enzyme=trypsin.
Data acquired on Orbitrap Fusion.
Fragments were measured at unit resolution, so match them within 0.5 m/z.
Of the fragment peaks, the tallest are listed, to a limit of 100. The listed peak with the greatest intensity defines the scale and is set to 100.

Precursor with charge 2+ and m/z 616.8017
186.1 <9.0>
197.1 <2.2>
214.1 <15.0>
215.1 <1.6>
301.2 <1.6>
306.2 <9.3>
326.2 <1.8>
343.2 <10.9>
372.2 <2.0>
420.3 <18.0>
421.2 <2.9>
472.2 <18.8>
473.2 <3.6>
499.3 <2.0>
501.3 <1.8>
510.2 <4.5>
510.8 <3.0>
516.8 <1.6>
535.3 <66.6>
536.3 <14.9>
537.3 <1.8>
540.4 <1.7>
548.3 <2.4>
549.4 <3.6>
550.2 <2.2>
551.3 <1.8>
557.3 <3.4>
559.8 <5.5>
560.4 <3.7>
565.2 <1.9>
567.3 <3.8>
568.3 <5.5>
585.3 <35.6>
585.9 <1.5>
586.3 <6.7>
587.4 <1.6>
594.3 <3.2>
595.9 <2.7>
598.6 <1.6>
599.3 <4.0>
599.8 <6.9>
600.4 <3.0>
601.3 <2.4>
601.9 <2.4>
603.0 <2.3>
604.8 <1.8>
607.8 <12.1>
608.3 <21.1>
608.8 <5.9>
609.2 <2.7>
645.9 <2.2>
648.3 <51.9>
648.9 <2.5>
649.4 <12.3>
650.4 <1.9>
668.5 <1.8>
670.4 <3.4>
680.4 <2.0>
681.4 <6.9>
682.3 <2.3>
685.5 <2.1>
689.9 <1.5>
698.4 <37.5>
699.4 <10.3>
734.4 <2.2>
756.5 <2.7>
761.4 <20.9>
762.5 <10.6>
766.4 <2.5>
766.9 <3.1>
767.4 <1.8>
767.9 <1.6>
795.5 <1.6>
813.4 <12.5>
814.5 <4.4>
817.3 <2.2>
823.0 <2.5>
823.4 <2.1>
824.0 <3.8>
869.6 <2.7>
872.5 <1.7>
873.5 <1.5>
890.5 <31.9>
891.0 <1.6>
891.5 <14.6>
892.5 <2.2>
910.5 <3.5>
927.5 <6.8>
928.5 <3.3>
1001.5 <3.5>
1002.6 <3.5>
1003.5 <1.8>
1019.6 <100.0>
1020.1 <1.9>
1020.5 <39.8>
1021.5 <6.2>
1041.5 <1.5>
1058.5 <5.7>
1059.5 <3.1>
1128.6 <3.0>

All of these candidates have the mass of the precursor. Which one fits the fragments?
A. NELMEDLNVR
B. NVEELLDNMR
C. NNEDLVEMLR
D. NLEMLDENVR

Best fit: B
Matched b and y ions stand at 3 for A, 17 for B, 7 for C and 4 for D.

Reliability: near certain, 99%
Identified fragments: y2 = 306.2, y3 = 420.3, y4 = 535.3, y5 = 648.3, y6 = 761.4, y7 = 890.5, y8 = 1019.6, y8++ = 510.2, y9++ = 559.8, b2 = 214.1, b3 = 343.2, b4 = 472.2, b5 = 585.3, b6 = 698.4, b7 = 813.4, b8 = 927.5, b9 = 1058.5, y8-H2O = 1001.5, b2-NH3 = 197.1, b5-H2O = 567.3, b5-NH3 = 568.3, b6-NH3 = 681.4, b8-NH3 = 910.5, a2 = 186.1, a5 = 557.3, a6 = 670.4, parent-H2O++ = 607.8, y3 isotope = 421.2, b4 isotope = 473.2, y4 isotope = 536.3, b6-NH3 isotope = 682.3, b6 isotope = 699.4, y6 isotope = 762.5, b7 isotope = 814.5, b8 isotope = 928.5, b9 isotope = 1059.5